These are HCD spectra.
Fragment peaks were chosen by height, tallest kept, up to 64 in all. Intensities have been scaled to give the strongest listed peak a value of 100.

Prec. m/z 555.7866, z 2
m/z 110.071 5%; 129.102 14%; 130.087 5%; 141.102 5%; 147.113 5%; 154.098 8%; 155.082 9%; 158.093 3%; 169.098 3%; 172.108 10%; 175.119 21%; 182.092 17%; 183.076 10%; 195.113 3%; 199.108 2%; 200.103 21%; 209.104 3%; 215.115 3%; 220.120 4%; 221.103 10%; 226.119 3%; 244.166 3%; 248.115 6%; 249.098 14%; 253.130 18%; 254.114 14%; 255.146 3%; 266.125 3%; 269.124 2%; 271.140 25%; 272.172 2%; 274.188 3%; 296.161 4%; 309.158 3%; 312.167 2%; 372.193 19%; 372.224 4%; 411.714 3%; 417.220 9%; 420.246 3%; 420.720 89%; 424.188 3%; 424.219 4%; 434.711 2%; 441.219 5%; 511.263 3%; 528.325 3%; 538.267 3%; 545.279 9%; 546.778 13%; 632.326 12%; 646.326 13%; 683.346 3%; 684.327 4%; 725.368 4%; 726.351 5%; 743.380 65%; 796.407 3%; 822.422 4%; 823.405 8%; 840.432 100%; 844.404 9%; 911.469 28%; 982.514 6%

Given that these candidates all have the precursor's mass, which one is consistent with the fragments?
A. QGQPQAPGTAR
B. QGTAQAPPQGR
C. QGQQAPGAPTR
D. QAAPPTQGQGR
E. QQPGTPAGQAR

QAAPPTQGQGR, option D.

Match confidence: confident
Labelled peaks: y8 840.432, y8++ 420.720, y7 743.380, y9 911.469, b3 271.140, y1 175.119, b2 200.103, y7++ 372.193, b3-H2O 253.130, b2-H2O 182.092, b3-NH3 254.114, y6 646.326, precursor-H2O++ 546.778, b2-NH3 183.076, a2 172.108, y4 417.220, y5 545.279, y8-NH3 823.405, y10 982.514, int AP-CO 141.102, y7-NH3 726.351, int PPT 296.161, int PPTQ 424.219, y8-H2O 822.422, y7-H2O 725.368, y8-H2O++ 411.714, y1-NH3 158.093, y2-NH3 215.115, int AP 169.098, int PP 195.113, int PT 199.108